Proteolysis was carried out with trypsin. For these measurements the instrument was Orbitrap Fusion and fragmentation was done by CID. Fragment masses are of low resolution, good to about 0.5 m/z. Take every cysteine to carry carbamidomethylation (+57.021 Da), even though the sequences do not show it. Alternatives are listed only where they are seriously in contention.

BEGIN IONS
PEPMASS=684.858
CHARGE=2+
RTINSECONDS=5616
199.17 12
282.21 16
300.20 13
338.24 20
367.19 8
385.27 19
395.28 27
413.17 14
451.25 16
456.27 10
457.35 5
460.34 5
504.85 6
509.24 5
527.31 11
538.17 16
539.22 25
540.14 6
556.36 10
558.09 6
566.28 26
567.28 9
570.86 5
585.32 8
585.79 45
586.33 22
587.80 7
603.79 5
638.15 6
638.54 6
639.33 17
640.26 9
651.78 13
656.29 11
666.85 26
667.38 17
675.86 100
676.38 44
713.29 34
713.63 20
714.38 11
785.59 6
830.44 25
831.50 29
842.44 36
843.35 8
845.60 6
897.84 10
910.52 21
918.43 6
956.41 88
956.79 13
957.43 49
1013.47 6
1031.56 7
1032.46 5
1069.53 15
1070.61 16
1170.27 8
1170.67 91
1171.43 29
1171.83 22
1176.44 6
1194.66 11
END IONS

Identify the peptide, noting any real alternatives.
VVTINEFDLYR [0.99]

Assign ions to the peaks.
338.24 [y2] | 451.25 [y3] | 566.28 [y4] | 713.29 [y5] | 842.44 [y6] | 956.41 [y7] | 1069.53 [y8] | 1170.67 [y9] | 585.79 [y9^2] | 199.17 [b2] | 300.20 [b3] | 413.17 [b4] | 527.31 [b5] | 656.29 [b6] | 918.43 [b8] | 1031.56 [b9] | 1194.66 [b10] | 282.21 [b3-H2O] | 395.28 [b4-H2O] | 509.24 [b5-H2O] | 638.54 [b6-H2O] | 639.33 [b6-NH3] | 785.59 [b7-H2O] | 1013.47 [b9-H2O] | 1176.44 [b10-H2O] | 385.27 [a4] | 675.86 [prec-H2O^2] | 567.28 [y4 M+1] | 640.26 [b6-NH3 M+1] | 843.35 [y6 M+1] | 1032.46 [b9 M+1]

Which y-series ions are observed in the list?
y2, y3, y4, y5, y6, y7, y8 and y9.

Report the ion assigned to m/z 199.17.
The ion at m/z 199.17 is b2, corresponding to the first 2 residues (VV), charge 1+.